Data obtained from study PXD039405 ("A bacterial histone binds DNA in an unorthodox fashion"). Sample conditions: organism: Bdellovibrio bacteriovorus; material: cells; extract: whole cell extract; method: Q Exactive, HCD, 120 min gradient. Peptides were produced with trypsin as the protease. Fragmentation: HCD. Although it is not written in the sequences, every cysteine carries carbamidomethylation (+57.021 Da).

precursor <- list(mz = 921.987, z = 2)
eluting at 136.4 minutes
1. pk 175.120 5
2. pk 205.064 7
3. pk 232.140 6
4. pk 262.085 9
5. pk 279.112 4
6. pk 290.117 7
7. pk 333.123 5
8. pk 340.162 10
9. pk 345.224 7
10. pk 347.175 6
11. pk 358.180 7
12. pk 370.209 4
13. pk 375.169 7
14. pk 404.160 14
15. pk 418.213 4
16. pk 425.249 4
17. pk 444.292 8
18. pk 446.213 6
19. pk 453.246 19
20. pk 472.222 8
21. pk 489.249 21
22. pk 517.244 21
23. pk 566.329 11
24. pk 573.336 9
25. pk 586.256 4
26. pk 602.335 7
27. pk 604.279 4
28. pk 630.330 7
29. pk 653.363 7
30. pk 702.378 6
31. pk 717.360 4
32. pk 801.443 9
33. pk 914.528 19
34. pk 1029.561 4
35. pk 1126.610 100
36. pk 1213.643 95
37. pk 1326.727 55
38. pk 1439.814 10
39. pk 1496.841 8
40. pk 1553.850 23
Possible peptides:
  AAM(ox)GGLLSPDIVEEVLGR	99%
PTMs: oxidation on M3
Formula: C79H135N21O27S
Calculated monoisotopic mass: 1841.9557 Da
Intensity explained: 91%
Bond coverage: 15 of 17
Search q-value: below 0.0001
Source protein: Translation initiation factor IF-2 (infB, Q6MMS6)
Protein positions: 861-878
Organism: Bdellovibrio bacteriovorus
Precursor neutral mass: 1841.959 Da
Order taken from the database: A1-M3
Peaks accounted for:
y1	175.120
int(M(ox)G)	205.064
y2	232.140
int(M(ox)GG)	262.085
b3	290.117
int(AM(ox)GG)	333.123
b5-CH4SO	340.162
y3	345.224
int(M(ox)GGL)	375.169
b5	404.160
y4	444.292
b6-CH4SO	453.246
a6	489.249
b6	517.244
b7-CH4SO	566.329
y5	573.336
a7	602.335
b7	630.330
b8-CH4SO	653.363
y6	702.378
b8	717.360
y7	801.443
y8	914.528
y9	1029.561
y10	1126.610
y11	1213.643
y12	1326.727
y13	1439.814
y14	1496.841
y15	1553.850